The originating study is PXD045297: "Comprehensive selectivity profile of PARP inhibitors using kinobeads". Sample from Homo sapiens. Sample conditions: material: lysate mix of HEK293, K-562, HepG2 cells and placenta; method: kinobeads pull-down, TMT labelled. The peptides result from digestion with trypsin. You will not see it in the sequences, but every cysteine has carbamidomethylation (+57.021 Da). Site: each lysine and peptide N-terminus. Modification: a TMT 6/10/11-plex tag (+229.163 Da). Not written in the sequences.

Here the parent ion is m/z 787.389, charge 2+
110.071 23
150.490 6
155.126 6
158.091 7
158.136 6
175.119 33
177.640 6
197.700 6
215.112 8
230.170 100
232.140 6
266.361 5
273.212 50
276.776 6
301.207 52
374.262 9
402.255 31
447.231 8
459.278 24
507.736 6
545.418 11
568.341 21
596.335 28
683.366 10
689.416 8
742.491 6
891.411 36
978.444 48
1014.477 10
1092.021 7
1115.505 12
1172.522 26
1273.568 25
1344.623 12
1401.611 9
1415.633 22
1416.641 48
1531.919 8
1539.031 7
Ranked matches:
* ATGHSGGGCISQGR | 0.99
Calculated mass: 1572.7630 Da | Backbone bonds with an ion: 9 of 13 | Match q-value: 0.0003 | Precursor neutral mass: 1572.763 Da | Order not shown by the fragments: G6-C9, S11-Q12
Marked peaks: 110.071 is imm. H; 158.091 is y1-NH3; 175.119 is y1; 215.112 is y2-NH3; 230.170 is whole tag; 232.140 is y2; 273.212 is a1; 301.207 is b1; 374.262 is a2; 402.255 is b2; 447.231 is y4; 459.278 is b3; 507.736 is b9++; 568.341 is a4; 596.335 is b4; 683.366 is b5; 891.411 is y9; 978.444 is y10; 1115.505 is y11; 1172.522 is y12; 1273.568 is y13